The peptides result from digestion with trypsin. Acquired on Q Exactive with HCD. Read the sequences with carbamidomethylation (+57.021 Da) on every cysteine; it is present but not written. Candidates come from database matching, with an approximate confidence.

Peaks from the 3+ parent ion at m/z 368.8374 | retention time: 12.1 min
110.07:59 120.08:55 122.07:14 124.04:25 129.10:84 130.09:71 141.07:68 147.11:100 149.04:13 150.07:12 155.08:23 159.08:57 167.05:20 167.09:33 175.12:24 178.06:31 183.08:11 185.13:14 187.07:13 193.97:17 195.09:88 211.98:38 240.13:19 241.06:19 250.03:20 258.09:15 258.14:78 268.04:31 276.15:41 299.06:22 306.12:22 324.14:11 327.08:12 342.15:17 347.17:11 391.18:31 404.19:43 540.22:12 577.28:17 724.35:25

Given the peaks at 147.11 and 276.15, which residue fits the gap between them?
Gap: 129.04 | Match: glutamate (E) | Residue mass: 129.04

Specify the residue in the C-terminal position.
The residue is lysine (K).

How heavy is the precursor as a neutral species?
1103.490 Da, calculated as (m/z − 1.00728) × 3.

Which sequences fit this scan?
GEGHFSVDEK - very strong, 99%

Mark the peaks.
immonium H (110.07), immonium F (120.08), y1-H2O (129.10), y1-NH3 (130.09), y1 (147.11), a2 (159.08), internal-GH-CO (167.09), b2 (187.07), internal-GH (195.09), y2-H2O (258.14), y2 (276.15), internal-GHF (342.15), y3 (391.18), y5 (577.28), y6 (724.35)

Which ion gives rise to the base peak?
m/z 147.11 is identified as y1, representing the last residue (K), charge 1+.

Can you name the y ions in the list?
y1, y2, y3, y5 and y6.

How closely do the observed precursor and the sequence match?
Calculated m/z: 368.8367; error: +1.8 ppm.

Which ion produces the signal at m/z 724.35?
The ion y6 gives the peak at m/z 724.35; it corresponds to the last 6 residues (FSVDEK), charge 1+.